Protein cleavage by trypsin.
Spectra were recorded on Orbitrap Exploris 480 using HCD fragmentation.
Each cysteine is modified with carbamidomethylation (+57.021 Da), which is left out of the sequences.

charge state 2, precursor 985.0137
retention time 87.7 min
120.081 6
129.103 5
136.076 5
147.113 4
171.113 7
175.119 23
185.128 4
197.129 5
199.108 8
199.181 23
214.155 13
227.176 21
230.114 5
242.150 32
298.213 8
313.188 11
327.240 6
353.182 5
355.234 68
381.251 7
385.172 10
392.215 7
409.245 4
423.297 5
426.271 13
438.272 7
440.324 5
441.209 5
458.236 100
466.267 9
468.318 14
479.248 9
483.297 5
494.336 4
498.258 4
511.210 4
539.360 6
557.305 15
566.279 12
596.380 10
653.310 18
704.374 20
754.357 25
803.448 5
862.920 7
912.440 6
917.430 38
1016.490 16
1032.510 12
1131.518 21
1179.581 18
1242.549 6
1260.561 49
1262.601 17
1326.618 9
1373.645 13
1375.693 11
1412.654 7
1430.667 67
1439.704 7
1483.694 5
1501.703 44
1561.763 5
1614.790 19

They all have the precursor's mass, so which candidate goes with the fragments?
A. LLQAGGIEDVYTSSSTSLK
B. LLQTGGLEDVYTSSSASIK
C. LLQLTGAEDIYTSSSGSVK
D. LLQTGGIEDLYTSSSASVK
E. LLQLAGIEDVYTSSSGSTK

Option E.

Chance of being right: 0.99
Annotation: 147.113 -> y1 +K, 392.215 -> y4 +GST, 479.248 -> y5 +S, 566.279 -> y6 +S, 653.310 -> y7 +S, 754.357 -> y8 +T, 917.430 -> y9 +Y, 1016.490 -> y10 +V, 1131.518 -> y11 +D, 1260.561 -> y12 +E, 1373.645 -> y13 +I, 1430.667 -> y14 +G, 1501.703 -> y15 +A, 1614.790 -> y16 +L, 227.176 -> b2 +LL, 355.234 -> b3 +Q, 468.318 -> b4 +L, 539.360 -> b5 +A, 596.380 -> b6 +G, 129.103 -> y1-H2O, 1242.549 -> y12-H2O, 1412.654 -> y14-H2O, 1483.694 -> y15-H2O, 862.920 -> y17-H2O 2+, 199.181 -> a2, 327.240 -> a3, 440.324 -> a4, 171.113 -> int(GI), 185.128 -> int(LA), 214.155 -> int(LQ-CO), 242.150 -> int(LQ), 313.188 -> int(QLA), 426.271 -> int(LQLA), 136.076 -> immonium Y